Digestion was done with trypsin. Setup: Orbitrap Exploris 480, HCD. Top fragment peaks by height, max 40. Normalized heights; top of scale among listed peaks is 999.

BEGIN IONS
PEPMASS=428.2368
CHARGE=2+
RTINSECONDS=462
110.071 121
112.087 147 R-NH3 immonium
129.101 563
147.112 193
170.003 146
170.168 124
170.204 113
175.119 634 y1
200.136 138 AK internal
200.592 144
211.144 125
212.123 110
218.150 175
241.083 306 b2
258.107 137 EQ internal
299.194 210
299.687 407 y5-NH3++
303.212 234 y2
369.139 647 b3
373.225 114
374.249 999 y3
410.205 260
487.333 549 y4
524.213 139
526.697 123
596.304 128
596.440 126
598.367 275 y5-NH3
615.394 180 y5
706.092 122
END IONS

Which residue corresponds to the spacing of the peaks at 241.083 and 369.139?
Peak-to-peak difference 128.056; matches glutamine (Q), residue mass 128.059.

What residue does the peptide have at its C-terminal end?
R (arginine).

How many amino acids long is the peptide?
7 residues.

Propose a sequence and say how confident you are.
(pyro)-QEQIAKR
Confidence: secure, 99%

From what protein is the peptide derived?
Small ribosomal subunit protein eS6 (RPS6, P62753), residues 225 to 231.